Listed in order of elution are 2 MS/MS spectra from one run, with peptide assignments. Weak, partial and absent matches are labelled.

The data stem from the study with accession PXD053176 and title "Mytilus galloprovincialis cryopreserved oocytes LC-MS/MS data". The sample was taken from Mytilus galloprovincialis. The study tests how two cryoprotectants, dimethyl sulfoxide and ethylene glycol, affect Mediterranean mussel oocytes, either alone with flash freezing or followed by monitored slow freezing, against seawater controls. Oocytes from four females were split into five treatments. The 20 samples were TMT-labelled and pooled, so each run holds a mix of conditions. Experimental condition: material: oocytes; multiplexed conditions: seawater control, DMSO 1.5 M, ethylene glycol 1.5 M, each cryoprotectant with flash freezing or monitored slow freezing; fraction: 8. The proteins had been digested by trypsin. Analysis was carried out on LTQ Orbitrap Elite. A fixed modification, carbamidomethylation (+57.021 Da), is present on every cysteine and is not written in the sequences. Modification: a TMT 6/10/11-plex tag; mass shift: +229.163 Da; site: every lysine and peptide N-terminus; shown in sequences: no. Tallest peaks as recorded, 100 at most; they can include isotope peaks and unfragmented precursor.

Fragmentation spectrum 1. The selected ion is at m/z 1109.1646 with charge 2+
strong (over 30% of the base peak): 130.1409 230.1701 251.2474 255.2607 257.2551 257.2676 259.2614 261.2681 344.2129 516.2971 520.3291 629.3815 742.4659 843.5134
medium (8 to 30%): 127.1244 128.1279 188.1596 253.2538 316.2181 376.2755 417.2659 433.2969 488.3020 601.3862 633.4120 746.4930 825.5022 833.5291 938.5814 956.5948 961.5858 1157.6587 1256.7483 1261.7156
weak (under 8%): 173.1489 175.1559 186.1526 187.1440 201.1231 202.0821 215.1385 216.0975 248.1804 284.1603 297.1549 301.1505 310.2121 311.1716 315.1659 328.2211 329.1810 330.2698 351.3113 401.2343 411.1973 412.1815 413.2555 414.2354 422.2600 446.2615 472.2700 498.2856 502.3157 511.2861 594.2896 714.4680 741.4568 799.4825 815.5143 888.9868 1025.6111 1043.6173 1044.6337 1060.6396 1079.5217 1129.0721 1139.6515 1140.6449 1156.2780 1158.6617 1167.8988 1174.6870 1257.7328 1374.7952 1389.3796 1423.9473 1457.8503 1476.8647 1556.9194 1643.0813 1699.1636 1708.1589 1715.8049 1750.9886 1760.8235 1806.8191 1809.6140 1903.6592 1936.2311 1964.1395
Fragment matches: y1 +K at 376.2755, y2 +G at 433.2969, y3 +S at 520.3291, y4 +I at 633.4120, y5 +L at 746.4930, y6 +S at 833.5291, y7 +Q at 961.5858, y9 +NV at 1174.6870, b1 +N at 344.2129, b3 +TA at 516.2971, b4 +L at 629.3815, b5 +L at 742.4659, b6 +T at 843.5134, b7 +L at 956.5948, b8 +S at 1043.6173, b9 +N at 1157.6587, b10 +V at 1256.7483, y3-H2O at 502.3157, y6-H2O at 815.5143, y12-H2O at 1457.8503, b3-H2O at 498.2856, b6-H2O at 825.5022, b7-H2O at 938.5814, b8-H2O at 1025.6111, b9-H2O at 1139.6515, a1 at 316.2181, a2 at 417.2659, a3 at 488.3020, a4 at 601.3862, a5 at 714.4680, internal-LT-CO at 187.1440, internal-LS at 201.1231, internal-SN at 202.0821, internal-LT at 215.1385, internal-QS at 216.0975, internal-LSN-H2O at 297.1549, internal-SNV at 301.1505, internal-LLT-H2O at 310.2121, internal-QSL-H2O at 311.1716, internal-LSN at 315.1659, internal-LLT at 328.2211, internal-QSL at 329.1810, internal-LSNV at 414.2354, tag ion at 230.1701, tag reporter at 127.1244, tag reporter at 128.1279, tag reporter at 130.1409, b9-H2O iso1 at 1140.6449, b9 iso1 at 1158.6617
Leading candidate: NTALLTLSNVQSLISGK
Confidence: 0.75
Observed mass: 2216.315 Da

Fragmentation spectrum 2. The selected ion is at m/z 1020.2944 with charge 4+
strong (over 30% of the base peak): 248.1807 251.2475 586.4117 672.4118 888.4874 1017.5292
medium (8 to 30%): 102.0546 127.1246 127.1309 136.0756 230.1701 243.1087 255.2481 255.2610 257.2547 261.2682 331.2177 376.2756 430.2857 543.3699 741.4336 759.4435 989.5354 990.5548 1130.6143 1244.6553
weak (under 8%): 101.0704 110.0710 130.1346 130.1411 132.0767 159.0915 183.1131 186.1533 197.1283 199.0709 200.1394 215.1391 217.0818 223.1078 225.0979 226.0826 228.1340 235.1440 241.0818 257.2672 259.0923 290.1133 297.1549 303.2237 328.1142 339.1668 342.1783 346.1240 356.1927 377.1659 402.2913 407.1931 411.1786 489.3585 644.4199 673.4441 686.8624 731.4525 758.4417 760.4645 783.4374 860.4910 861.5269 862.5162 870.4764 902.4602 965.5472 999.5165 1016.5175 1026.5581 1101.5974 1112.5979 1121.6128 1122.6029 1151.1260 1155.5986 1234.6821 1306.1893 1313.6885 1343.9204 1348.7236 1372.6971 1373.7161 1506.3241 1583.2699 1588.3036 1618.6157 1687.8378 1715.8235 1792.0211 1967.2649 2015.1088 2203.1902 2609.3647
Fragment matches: y1 +K at 376.2756, y2 +L at 489.3585, y3 +P at 586.4117, y4 +S at 673.4441, y5 +S at 760.4645, y6 +T at 861.5269, y7 +E at 990.5548, y8 +M at 1121.6128, y9 +L at 1234.6821, y10 +N at 1348.7236, y30++++ at 902.4602, b21-NH3++ at 1306.1893, Q immonium at 101.0704, E immonium at 102.0546, H immonium at 110.0710, W immonium at 159.0915, tag ion at 230.1701, tag reporter at 127.1246, tag reporter at 127.1309, tag reporter at 130.1346, tag reporter at 130.1411
Leading candidate: IQTTLESEEVNQVGSFVWTHLTNLMETSSPLK as its M+1 isotope
Confidence: 0.80
Observed mass: 4077.148 Da (M+1 peak)